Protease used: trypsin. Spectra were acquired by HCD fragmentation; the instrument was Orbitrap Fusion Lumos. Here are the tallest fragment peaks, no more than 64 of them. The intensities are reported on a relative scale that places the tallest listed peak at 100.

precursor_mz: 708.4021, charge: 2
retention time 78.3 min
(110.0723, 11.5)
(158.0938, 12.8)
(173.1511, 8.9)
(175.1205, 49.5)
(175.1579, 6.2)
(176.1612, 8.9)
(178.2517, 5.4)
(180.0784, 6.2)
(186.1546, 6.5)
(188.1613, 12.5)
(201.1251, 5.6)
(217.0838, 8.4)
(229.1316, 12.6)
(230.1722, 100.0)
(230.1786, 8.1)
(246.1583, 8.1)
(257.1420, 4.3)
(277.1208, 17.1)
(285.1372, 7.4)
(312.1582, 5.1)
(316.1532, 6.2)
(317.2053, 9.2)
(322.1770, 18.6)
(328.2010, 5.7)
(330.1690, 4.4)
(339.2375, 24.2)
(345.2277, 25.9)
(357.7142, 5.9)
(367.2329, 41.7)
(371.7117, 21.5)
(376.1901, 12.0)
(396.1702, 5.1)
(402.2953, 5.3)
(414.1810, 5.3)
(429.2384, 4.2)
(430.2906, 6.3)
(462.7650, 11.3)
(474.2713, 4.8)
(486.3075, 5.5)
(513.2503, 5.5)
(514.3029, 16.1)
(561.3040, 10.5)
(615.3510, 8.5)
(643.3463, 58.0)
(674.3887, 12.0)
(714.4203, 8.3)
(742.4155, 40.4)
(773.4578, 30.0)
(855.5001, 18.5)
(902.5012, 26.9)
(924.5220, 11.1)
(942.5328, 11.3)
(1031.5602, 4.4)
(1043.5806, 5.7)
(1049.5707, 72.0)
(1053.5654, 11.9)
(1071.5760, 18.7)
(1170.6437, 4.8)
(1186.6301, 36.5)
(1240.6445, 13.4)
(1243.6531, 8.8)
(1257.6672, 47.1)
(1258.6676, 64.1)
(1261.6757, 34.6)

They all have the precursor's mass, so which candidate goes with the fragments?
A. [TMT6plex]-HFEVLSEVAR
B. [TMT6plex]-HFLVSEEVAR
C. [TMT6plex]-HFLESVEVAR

[TMT6plex]-HFEVLSEVAR, listed as A.

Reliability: 99%
Fragment annotation: {"imm(H)": 110.0723, "y1-NH3": 158.0938, "y1": 175.1205, "int. LS": 201.1251, "int. SE": 217.0838, "y2-NH3": 229.1316, "whole tag": 230.1722, "y2": 246.1583, "int. FE": 277.1208, "int. LSE-H2O": 312.1582, "int. SEV": 316.1532, "y3-NH3": 328.2010, "int. LSE": 330.1690, "a1": 339.2375, "y3": 345.2277, "b1": 367.2329, "int. FEV": 376.1901, "int. EVLS": 429.2384, "b6-H2O(2+)": 462.7650, "y4": 474.2713, "a2": 486.3075, "b2": 514.3029, "y5": 561.3040, "a3": 615.3510, "b3": 643.3463, "y6": 674.3887, "a4": 714.4203, "b4": 742.4155, "y7": 773.4578, "b5": 855.5001, "y8": 902.5012, "b6-H2O": 924.5220, "b6": 942.5328, "y9-H2O": 1031.5602, "a7": 1043.5806, "y9": 1049.5707, "b7-H2O": 1053.5654, "b7": 1071.5760, "b8": 1170.6437}